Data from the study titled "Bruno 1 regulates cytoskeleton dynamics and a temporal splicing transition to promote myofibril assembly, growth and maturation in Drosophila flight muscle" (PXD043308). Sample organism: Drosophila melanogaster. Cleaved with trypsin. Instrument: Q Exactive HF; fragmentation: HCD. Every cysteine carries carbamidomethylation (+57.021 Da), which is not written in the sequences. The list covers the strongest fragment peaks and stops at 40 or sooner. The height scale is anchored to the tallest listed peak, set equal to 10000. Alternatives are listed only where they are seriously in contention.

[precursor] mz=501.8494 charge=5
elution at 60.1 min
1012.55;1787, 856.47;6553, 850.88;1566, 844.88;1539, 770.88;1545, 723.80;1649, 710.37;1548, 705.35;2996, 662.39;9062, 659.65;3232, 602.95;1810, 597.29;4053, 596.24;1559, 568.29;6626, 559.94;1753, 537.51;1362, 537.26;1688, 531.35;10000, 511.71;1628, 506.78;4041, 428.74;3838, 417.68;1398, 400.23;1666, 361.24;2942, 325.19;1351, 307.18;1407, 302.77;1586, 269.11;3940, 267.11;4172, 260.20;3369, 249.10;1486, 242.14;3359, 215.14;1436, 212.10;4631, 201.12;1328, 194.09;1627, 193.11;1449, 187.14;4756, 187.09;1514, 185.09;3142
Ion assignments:
y2 +IK	260.20
y3 +T	361.24
y5 +GL	531.35
y6 +M	662.39
y7++ +H	400.23
y8 +G	856.47
y8++	428.74
y10 +GV	1012.55
y10++	506.78
y13++ +HEM	705.35
y14++ +M	770.88
y15+++ +H	559.94
y16+++ +E	602.95
y18+++ +GL	659.65
b2-H2O	212.10
b3-H2O	325.19
b5-H2O	568.29
b15-H2O++	844.88
TL-CO internal	187.14
TL internal	215.14
EH-H2O internal	249.10
EH internal	267.11
HM internal	269.11
Best candidate: QTLWGLEHMHEMGVGHMGLTIK
Confidence: confident
Molecular formula: C110H173N31O30S3
Precursor error: -0.8 ppm
Share of listed intensity explained: 73%
Backbone bonds with an ion: 12 of 21
Source protein: Protein Obscurin (Obsc, A8DYP0)
Organism: Drosophila melanogaster